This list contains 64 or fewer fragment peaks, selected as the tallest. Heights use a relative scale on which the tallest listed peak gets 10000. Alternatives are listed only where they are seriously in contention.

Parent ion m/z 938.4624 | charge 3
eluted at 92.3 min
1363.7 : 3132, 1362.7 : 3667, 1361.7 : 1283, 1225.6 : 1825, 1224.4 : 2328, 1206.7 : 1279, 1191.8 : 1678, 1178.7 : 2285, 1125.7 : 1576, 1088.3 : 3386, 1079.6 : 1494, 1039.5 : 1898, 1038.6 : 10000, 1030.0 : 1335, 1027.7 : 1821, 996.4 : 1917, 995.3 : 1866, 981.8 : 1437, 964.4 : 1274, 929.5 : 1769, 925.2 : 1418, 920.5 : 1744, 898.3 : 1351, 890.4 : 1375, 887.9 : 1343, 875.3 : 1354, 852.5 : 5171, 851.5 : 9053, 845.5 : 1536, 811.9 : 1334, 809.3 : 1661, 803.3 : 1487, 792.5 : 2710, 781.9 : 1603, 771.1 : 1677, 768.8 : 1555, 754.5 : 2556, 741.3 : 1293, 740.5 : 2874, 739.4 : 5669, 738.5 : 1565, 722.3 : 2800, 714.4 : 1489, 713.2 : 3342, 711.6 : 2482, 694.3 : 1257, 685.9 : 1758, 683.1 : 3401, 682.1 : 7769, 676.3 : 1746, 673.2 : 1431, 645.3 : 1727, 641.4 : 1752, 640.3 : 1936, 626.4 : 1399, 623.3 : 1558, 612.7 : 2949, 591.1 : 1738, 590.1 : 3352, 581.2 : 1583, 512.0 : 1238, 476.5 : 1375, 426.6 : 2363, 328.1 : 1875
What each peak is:
754.5: y8
851.5: y9 +P
1178.7: y12 +PET
590.1: y12++
1362.7: y14 +PS
682.1: y14++
640.3: b6
739.4: b7 +V
623.3: b6-NH3
740.5: b7 iso1
852.5: y9 iso1
Assignment: SLNPDLVPDEEIEPSPETPPPPASSAK (confidence 90%)
PTMs: none; Chemical formula: C123H193N29O46; Explained intensity: 31%; Cleavages seen: 6 of 26; Source protein: Kinesin-like protein KIF2A (KIF2A, O00139); Position in protein: 61-87; Taxon: Homo sapiens; Neutral mass: 2812.365 Da; Peptide ends: one end was not made by the enzyme; Order not fixed by the main ion series: S1-L6, P8-E13, P14-S15, P16-T18, P20-K27

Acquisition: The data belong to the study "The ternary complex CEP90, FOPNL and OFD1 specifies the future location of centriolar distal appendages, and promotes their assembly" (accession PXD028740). Sample species: Homo sapiens. Experimental condition: strain: HEK293 Flp-In T-REx; material: centrosome-nucleus complexes; extract: streptavidin pull-down (BioID). Digestion: trypsin. How were the spectra acquired? On Orbitrap Fusion, using CID. Expect fragment mass errors of up to 0.5 m/z.